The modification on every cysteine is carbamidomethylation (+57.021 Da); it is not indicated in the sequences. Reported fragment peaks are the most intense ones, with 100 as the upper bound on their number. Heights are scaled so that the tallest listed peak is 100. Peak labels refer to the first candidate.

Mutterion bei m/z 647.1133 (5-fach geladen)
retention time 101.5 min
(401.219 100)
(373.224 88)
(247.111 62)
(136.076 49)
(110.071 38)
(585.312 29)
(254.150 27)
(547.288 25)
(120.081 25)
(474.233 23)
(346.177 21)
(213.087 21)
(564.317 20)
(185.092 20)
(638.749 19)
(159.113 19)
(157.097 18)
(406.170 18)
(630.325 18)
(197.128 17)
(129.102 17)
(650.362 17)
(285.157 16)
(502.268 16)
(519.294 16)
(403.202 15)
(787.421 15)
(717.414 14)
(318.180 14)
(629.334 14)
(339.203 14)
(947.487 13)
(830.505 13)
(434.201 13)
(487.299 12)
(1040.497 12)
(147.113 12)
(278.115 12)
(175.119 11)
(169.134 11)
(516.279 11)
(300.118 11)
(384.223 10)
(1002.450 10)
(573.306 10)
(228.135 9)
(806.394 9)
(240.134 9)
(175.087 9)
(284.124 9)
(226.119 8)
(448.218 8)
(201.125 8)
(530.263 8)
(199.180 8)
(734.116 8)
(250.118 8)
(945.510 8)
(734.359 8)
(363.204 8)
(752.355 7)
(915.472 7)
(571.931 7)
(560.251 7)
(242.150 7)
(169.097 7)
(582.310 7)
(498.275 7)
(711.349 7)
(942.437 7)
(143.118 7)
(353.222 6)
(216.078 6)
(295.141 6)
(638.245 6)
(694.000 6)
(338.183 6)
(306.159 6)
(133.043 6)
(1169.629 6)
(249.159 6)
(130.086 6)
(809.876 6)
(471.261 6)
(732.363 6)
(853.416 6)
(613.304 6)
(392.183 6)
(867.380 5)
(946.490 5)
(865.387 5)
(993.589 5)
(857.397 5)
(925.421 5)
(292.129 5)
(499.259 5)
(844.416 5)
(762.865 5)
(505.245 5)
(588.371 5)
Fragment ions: 136.076 -> immonium Y, 110.071 -> immonium H, 185.092 -> b2, 157.097 -> a2, 650.362 -> y6, 787.421 -> y7, 487.299 -> y5, 1040.497 -> y19^2+, 175.119 -> y1, 300.118 -> b3, 806.394 -> y22^3+, 734.359 -> b14-H2O^2+, 752.355 -> y14^2+, 915.472 -> y8, 942.437 -> y17^2+, 694.000 -> y19^3+, 133.043 -> immonium C(cam), 809.876 -> y15^2+, 865.387 -> y16-NH3^2+
Proposed peptide: SPDPAAYISHLPVHQDGSCNGLQHYAALGR [0.90]
Mods: only the fixed ones; Elemental formula: C140H211N43O44S; Intensity explained: 20%; Cleavages seen: 12 of 29; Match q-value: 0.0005; Protein: DNA-directed RNA polymerase, mitochondrial (Polrmt, Q8BKF1); Species: Mus musculus; Precursor neutral mass: 3230.530 Da; Residues whose order the peaks leave open: S1-P2, P4-I8, S9-L11, P12-V13, H14-Q15, G17-L22, A26-G29

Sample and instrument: The sample originates from Mus musculus. Proteolytic enzyme: trypsin. MS2 spectra: HCD, acquired on Orbitrap Exploris 480.